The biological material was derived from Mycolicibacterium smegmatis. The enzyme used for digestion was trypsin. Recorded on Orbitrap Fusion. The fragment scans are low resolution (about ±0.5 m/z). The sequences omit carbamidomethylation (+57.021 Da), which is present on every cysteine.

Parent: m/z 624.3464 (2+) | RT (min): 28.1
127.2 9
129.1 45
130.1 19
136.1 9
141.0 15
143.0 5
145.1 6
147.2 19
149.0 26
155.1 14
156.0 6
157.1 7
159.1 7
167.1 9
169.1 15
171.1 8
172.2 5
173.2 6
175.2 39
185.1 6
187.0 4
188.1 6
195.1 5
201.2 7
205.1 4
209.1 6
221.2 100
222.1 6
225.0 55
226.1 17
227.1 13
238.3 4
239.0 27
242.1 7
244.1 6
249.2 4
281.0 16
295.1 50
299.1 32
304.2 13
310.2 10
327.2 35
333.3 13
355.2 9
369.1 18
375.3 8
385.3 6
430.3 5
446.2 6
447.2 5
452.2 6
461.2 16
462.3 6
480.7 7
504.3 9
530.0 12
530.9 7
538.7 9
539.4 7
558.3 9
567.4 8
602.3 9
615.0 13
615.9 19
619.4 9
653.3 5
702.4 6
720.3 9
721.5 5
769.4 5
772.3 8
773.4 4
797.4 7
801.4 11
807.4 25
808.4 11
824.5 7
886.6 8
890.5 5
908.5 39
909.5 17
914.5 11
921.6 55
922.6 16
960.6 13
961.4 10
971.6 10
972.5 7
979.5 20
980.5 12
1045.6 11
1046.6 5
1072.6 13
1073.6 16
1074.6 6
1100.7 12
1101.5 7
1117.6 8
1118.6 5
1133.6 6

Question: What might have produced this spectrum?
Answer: LGRPGGTSAYLR
Reliability: secure
Also possible: nothing close

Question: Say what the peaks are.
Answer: imm(Y) 136.1; a2 143.0; y1-H2O 157.1; b2 171.1; y1 175.2; a3 299.1; b3-NH3 310.2; b3 327.2; y9 2+ 461.2; y4-H2O 504.3; y10 2+ 539.4; b9 797.4; y8-NH3 807.4; y8-NH3 isotope 808.4; y8 824.5; y9 921.6; y9 isotope 922.6; b10 960.6; b10 isotope 961.4; b11 1073.6; b11 isotope 1074.6; y11-NH3 1117.6; y11-NH3 isotope 1118.6

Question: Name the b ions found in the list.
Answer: b2, b3, b9, b10 and b11.

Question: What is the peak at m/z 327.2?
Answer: m/z 327.2 is due to b3, that is, the first 3 residues (LGR), charge 1+.

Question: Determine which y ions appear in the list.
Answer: y1, y8, y9 and y10.